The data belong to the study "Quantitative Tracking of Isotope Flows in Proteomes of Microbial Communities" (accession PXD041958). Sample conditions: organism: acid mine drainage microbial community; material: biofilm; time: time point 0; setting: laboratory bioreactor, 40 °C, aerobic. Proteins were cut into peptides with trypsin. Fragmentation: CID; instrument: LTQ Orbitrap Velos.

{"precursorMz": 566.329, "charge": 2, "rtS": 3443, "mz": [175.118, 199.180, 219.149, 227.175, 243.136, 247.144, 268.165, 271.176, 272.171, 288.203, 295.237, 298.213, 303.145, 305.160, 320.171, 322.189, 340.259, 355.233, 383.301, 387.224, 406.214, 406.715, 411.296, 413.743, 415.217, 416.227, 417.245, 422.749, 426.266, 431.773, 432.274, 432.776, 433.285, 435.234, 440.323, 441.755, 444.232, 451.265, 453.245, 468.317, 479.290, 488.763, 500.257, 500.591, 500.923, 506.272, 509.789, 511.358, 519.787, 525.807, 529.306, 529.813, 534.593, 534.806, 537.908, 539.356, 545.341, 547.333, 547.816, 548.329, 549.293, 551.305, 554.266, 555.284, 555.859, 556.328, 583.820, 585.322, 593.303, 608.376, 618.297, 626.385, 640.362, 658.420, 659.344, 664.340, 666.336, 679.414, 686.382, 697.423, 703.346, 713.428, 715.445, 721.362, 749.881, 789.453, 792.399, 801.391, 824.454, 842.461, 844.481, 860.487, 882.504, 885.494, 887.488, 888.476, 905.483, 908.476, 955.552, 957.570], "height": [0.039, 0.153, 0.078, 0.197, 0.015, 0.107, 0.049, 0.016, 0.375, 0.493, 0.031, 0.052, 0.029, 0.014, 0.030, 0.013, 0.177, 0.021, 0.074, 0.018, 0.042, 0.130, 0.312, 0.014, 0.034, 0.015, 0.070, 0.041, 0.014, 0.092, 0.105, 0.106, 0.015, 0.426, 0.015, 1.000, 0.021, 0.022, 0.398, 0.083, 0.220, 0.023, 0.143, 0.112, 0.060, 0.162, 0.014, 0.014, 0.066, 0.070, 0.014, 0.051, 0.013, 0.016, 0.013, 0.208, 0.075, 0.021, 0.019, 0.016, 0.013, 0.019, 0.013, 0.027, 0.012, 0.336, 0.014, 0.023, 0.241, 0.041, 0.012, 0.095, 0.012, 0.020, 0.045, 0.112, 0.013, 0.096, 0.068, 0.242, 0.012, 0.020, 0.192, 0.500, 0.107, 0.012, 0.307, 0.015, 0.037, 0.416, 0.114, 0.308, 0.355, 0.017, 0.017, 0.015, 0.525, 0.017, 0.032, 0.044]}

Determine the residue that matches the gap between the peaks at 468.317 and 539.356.
The distance between the peaks is 71.039, which fits the residue mass of alanine (A), 71.037.

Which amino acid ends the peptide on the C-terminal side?
It is arginine (R).

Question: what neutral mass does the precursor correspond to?
From (m/z − 1.00728) × 2 we get 1130.643 Da.

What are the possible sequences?
* IIIAGASAYPR	0.99

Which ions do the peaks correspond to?
175.118: y1 +R, 272.171: y2 +P, 435.234: y3 +Y, 506.272: y4 +A, 593.303: y5 +S, 664.340: y6 +A, 721.362: y7 +G, 792.399: y8 +A, 905.483: y9 +I, 453.245: y9^2+, 509.789: y10^2+ +I, 227.175: b2 +II, 340.259: b3 +I, 411.296: b4 +A, 468.317: b5 +G, 539.356: b6 +A, 626.385: b7 +S, 697.423: b8 +A, 860.487: b9 +Y, 703.346: y7-H2O, 608.376: b7-H2O, 679.414: b8-H2O, 199.180: a2, 383.301: a4, 440.323: a5, 511.358: a6, 298.213: int IIA, 355.233: int IIAG

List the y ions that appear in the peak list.
y1, y2, y3, y4, y5, y6, y7, y8, y9 and y10.

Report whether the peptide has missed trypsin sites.
None present.

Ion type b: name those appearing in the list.
b2, b3, b4, b5, b6, b7, b8 and b9.